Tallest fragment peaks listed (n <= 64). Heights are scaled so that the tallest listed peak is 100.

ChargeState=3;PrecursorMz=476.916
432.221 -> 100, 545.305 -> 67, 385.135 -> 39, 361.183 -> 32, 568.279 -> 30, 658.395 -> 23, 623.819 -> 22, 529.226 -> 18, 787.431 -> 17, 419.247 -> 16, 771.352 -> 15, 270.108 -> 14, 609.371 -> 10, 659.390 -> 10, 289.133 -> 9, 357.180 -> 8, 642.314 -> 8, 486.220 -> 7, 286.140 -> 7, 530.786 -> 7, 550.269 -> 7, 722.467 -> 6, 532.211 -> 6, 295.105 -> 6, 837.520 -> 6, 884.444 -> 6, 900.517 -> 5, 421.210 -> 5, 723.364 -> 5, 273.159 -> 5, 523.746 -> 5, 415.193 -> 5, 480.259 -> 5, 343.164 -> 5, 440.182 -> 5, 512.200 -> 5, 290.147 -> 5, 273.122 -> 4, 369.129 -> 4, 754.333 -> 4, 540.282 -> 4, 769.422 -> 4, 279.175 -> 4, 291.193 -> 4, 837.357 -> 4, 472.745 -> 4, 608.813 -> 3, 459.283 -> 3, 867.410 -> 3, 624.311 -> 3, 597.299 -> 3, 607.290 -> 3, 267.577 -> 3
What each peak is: 273.12 y_2-NH3 | 273.16 y_5²⁺ | 286.14 b_3 | 290.15 y_2 | 343.16 int(VNE) | 357.18 int(NEL) | 361.18 y_3 | 415.19 y_4-NH3 | 432.22 y_4 | 486.22 int(NELE) | 512.20 b_5-NH3 | 529.23 b_5 | 545.31 y_5 | 642.31 b_6 | 658.40 y_6 | 754.33 b_7-NH3 | 769.42 y_7-H2O | 771.35 b_7 | 787.43 y_7 | 867.41 b_8-NH3 | 884.44 b_8 | 900.52 y_8
Possible peptides:
  DAVNELEILAADR - 0.99
Formula: C60H101N17O23; Calculated mass: 1427.7256 Da; Bond coverage: 8 of 12; Taxon: Myxococcus xanthus; Order not shown by the fragments: D1-V3, N4-E5, D12-R13

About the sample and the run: The sample material stems from Myxococcus xanthus DK 1622. The study asks how the phosphorylated single-domain response regulator EpsW activates exopolysaccharide biosynthesis in Myxococcus xanthus. It compares whole-cell proteomes of an epsW deletion mutant and wild type, and uses MiniTurbo proximity labelling (mTurbo-EpsW versus an sfGFP-mTurbo control) in wild type, difE and difD difG mutant backgrounds to find EpsW interaction partners. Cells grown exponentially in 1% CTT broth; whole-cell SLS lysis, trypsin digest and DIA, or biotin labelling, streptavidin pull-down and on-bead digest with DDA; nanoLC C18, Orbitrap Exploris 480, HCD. Conditions of this sample: strain: DK1622 background; material: cells. Protease used: trypsin. The instrument was Orbitrap Exploris 480, and the fragmentation method was HCD.